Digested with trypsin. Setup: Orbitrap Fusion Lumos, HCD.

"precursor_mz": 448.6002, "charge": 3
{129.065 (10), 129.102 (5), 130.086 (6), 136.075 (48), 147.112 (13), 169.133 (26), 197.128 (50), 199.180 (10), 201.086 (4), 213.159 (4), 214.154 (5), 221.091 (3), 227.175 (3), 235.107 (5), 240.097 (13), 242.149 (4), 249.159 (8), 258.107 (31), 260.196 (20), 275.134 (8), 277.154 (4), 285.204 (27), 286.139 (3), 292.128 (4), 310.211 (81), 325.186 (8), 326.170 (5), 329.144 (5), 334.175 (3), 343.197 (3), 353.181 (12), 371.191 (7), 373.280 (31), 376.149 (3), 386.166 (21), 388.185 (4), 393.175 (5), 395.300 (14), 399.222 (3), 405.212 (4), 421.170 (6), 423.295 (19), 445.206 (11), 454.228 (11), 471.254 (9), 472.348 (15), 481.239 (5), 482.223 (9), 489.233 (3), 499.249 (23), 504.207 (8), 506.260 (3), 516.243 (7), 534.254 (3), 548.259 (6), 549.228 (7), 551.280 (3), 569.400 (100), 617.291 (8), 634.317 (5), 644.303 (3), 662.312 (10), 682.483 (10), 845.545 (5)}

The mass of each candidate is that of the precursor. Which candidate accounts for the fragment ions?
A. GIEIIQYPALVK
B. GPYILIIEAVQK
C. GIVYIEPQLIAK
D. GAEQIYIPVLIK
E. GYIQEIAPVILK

D, sequence GAEQIYIPVLIK. Matched fragment ions of the b and y series: 1 for A, 1 for B, 1 for C, 13 for D and 8 for E.

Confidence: 99%
Labelled peaks: [(129.065, "b2"), (129.102, "y1-H2O"), (130.086, "y1-NH3"), (136.075, "imm. Y"), (147.112, "y1"), (169.133, "int PV-CO"), (197.128, "int PV"), (199.180, "int LI-CO"), (201.086, "int AE"), (213.159, "int VL"), (214.154, "int QI-CO"), (227.175, "int LI"), (240.097, "b3-H2O"), (242.149, "int QI"), (249.159, "int IY-CO"), (258.107, "b3"), (260.196, "y2"), (277.154, "int IY"), (285.204, "y5(2+)"), (310.211, "int IPV"), (329.144, "int AEQ"), (353.181, "int EQI-H2O"), (371.191, "int EQI"), (373.280, "y3"), (386.166, "b4"), (405.212, "int QIY"), (423.295, "int IPVL"), (471.254, "a5"), (472.348, "y4"), (481.239, "b5-H2O"), (482.223, "b5-NH3"), (499.249, "b5"), (534.254, "int EQIY"), (569.400, "y5"), (634.317, "a6"), (644.303, "b6-H2O"), (662.312, "b6"), (682.483, "y6"), (845.545, "y7")]